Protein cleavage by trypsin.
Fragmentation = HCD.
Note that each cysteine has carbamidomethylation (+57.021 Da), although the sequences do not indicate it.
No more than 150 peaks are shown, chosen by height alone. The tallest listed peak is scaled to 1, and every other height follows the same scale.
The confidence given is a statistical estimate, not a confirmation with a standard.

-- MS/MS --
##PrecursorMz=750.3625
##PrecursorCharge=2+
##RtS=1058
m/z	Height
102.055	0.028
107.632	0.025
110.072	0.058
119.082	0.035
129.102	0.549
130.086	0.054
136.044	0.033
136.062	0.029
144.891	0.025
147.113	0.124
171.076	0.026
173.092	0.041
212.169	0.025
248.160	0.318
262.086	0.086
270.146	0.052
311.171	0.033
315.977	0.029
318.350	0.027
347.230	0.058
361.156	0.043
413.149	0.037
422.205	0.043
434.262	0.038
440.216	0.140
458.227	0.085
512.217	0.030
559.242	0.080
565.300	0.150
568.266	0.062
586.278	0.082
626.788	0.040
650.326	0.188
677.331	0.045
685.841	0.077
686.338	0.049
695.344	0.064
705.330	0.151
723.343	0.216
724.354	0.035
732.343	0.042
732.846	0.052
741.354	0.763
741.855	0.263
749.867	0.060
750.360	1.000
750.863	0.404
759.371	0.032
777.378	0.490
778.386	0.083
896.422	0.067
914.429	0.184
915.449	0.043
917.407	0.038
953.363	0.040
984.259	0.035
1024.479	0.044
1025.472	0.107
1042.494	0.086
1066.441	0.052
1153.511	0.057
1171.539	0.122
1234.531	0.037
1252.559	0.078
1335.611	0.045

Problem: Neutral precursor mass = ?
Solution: By the relation M = (m/z − 1.00728) × 2, M is 1498.710 Da.

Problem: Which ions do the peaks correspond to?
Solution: 147.113 (y1 +K); 248.160 (y2 +T); 347.230 (y3 +V); 434.262 (y4 +S); 565.300 (y5 +M); 777.378 (y7 +PD); 914.429 (y8 +H); 1042.494 (y9 +Q); 1171.539 (y10 +E); 650.326 (y11(2+) +K); 685.841 (y12(2+) +A); 458.227 (b4); 586.278 (b5 +Q); 723.343 (b6 +H); 1066.441 (b9 +PDM); 1153.511 (b10 +S); 1252.559 (b11 +V); 626.788 (b11(2+)); 129.102 (y1-18); 130.086 (y1-17); 759.371 (y7-18); 896.422 (y8-18); 1024.479 (y9-18); 1025.472 (y9-17); 677.331 (y12-17(2+)); 311.171 (b3-18); 440.216 (b4-18); 568.266 (b5-18); 705.330 (b6-18); 917.407 (b8-18); 1234.531 (b11-18); 1335.611 (b12-18); 102.055 (a1); 173.092 (a2); 695.344 (a6); 741.354 (p-18(2+)); 750.360 (p(2+)); 110.072 (imm(H)); 686.338 (y12(2+) M+1); 741.855 (p-18(2+) M+1); 750.863 (p(2+) M+1); 778.386 (y7 M+1)

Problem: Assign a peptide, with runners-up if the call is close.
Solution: EAKEQHPDMSVTK
Chance of being right: 99%
Close rivals: none close

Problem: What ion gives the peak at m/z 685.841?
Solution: Assignment for m/z 685.841: y12(2+), i.e. the last 12 residues (AKEQHPDMSVTK), charge 2+.